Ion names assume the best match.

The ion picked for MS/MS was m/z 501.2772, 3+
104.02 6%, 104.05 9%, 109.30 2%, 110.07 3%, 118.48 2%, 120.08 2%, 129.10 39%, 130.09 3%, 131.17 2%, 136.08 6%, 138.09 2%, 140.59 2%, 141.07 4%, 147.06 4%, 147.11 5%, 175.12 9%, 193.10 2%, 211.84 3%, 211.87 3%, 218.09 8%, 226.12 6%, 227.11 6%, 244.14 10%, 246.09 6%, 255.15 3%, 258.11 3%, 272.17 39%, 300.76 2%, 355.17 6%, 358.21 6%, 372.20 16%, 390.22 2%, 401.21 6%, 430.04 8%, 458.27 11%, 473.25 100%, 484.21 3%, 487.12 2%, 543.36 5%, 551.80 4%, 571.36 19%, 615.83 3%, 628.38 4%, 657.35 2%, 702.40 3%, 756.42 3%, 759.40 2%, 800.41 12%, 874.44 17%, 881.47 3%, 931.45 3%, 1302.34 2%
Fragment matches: 175.12 [y1] | 272.17 [y2] | 401.21 [y3] | 628.38 [y5] | 372.20 [y6++] | 800.41 [y7] | 931.45 [y8] | 458.27 [b4] | 571.36 [b5] | 702.40 [b6] | 759.40 [b7] | 874.44 [b8] | 615.83 [b11++] | 255.15 [y2-NH3] | 120.08 [b2-NH3++] | 104.05 [imm. M]
ID: RVTTLMGDKVEPR (prob. 0.99)
Mods: none; Calculated mass: 1500.8082 Da; Cleavages seen: 8 of 12; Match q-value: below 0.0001; Protein: DNA topoisomerase 4 subunit B (parE, Q59192); Measured neutral mass: 1500.810 Da; Order not fixed by the main ion series: R1-T4, K9-V10

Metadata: This one is from Bacillus subtilis subsp. subtilis str. 168. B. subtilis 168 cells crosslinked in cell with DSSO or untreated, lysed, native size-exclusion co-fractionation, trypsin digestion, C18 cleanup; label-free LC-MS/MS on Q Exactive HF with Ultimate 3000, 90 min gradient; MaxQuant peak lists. Recorded for this sample: strain: 168. The enzyme used for digestion was trypsin.